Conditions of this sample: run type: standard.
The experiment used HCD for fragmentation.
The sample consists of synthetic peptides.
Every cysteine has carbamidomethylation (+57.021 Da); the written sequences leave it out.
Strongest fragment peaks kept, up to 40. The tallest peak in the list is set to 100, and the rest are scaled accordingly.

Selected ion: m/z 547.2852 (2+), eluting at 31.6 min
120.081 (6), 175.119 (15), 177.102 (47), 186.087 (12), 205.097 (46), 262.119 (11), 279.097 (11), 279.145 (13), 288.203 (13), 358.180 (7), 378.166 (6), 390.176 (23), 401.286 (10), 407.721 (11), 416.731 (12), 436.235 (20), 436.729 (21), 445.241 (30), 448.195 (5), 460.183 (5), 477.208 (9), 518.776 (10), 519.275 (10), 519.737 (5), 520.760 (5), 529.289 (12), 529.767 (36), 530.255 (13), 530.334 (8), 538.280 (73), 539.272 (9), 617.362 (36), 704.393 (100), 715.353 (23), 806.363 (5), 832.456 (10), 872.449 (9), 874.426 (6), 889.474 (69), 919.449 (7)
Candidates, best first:
1) GFGQSSELIR, very strong
Modified residues: none | Molecular formula: C47H76N14O16 | Precursor error: -0.5 ppm | Matched intensity: 81% | Measured neutral mass: 1092.556 Da
Annotated peaks: 120.081 (imm(F)), 175.119 (y1), 177.102 (a2), 186.087 (internal-GQ), 205.097 (b2), 262.119 (b3), 288.203 (y2), 390.176 (b4), 401.286 (y3), 407.721 (y7-H2O^2), 416.731 (y7^2), 436.235 (y8-H2O^2), 436.729 (y8-NH3^2), 445.241 (y8^2), 460.183 (b5-NH3), 477.208 (b5), 518.776 (y9^2), 519.275 (y9^2 iso1), 530.334 (y4), 538.280 (p-H2O^2), 617.362 (y5), 704.393 (y6), 806.363 (b8), 832.456 (y7), 872.449 (y8-NH3), 889.474 (y8), 919.449 (b9)